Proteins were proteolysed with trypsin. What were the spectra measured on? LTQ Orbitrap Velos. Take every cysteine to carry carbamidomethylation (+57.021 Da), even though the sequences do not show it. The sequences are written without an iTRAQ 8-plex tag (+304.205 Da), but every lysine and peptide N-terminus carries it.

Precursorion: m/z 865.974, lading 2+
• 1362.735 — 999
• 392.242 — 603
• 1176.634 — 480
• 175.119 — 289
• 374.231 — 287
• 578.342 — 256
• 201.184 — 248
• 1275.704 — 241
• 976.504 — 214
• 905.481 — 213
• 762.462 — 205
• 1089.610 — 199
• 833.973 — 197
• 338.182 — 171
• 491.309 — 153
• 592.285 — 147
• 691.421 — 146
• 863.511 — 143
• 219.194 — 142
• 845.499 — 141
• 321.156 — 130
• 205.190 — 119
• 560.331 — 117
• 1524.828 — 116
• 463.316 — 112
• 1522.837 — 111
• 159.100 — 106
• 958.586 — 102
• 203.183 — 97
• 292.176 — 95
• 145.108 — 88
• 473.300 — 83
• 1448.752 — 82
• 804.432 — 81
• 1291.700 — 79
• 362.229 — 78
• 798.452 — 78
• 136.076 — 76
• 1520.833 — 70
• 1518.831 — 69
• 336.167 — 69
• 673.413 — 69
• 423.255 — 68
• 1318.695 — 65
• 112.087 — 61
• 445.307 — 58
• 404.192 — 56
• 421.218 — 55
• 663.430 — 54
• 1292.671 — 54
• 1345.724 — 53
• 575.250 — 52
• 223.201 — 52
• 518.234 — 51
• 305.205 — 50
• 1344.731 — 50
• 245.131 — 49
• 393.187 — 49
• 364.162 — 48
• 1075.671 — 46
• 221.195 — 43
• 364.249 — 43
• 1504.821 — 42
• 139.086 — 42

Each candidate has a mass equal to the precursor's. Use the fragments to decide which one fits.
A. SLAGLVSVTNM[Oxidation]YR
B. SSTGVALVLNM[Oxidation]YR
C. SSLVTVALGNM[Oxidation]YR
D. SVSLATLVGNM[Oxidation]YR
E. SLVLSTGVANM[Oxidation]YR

SVSLATLVGNM[Oxidation]YR, choice D.

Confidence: 99%
Explained peaks: 392.242: b1; 1176.634: y11-64; 175.119: y1; 578.342: b3; 1275.704: y12-64; 905.481: y8-64; 762.462: b5; 833.973: prec-64(2+); 338.182: y2; 491.309: b2; 592.285: y5-64; 691.421: b4; 863.511: b6; 845.499: b6-18; 321.156: y2-17; 560.331: b3-18; 463.316: a2; 958.586: b7-18; 473.300: b2-18; 804.432: y7-64; 136.076: immonium Y; 673.413: b4-18; 112.087: immonium R-17; 421.218: y3-64; 663.430: a4; 1075.671: b8; 364.249: a1